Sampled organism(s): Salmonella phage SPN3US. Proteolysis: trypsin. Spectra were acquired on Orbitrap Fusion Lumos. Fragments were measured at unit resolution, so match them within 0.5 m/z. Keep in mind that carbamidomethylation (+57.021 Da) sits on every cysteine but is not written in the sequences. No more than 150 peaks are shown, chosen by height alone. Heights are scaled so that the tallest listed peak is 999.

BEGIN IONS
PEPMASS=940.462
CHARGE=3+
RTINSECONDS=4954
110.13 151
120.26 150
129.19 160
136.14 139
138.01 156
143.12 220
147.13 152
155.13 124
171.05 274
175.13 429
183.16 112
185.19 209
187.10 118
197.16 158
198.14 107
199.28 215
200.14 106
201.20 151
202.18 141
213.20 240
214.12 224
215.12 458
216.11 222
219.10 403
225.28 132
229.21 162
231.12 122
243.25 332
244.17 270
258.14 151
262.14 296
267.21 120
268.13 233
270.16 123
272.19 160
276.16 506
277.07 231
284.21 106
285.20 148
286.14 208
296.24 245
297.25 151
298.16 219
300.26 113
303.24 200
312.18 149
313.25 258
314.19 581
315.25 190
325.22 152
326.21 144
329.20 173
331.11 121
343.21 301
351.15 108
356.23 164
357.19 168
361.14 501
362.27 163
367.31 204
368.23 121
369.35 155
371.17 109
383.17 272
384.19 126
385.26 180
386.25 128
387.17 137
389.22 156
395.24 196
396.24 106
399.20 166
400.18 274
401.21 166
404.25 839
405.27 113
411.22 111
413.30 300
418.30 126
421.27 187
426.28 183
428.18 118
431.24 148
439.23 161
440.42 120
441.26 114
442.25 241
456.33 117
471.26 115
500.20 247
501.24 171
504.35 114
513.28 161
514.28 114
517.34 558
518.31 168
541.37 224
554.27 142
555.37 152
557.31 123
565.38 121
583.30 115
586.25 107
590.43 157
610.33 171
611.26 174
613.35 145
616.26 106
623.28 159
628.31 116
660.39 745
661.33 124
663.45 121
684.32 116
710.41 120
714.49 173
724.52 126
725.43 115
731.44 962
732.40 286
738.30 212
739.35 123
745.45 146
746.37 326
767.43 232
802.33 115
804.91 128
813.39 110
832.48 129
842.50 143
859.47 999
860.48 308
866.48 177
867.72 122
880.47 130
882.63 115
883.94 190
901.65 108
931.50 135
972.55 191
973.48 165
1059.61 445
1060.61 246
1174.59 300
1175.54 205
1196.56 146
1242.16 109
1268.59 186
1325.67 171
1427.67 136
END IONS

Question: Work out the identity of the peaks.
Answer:
175.13  y1 +R
303.24  y2 +Q
404.25  y3 +T
517.34  y4 +I
660.39  y5 +E(+14.02)
731.44  y6 +A
859.47  y7 +Q
972.55  y8 +I
1059.61  y9 +S
1174.59  y10 +D
745.45  y13++ +SDL
243.25  b2 +EL
314.19  b3 +A
413.30  b4 +V
541.37  b5 +Q
628.31  b6 +S
813.39  b8 +AN
285.20  y2-H2O
842.50  y7-NH3
395.24  b4-H2O
610.33  b6-H2O
215.12  a2
286.14  y2-NH3 or a3
405.27  y3 isotope
518.31  y4 isotope
661.33  y5 isotope
732.40  y6 isotope
860.48  y7 isotope
1060.61  y9 isotope
1175.54  y10 isotope

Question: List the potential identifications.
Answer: ELAVQSANSTNSQSDLDSIQAE(+14.02)ITQR - 90%

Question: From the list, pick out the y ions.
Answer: y1, y2, y3, y4, y5, y6, y7, y8, y9, y10 and y13.

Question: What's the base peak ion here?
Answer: m/z 859.47 is y7: the last 7 residues (QAEITQR), charge 1+.

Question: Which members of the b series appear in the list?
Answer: b2, b3, b4, b5, b6 and b8.

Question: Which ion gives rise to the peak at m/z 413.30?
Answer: m/z 413.30: b4, the first 4 residues (ELAV), charge 1+.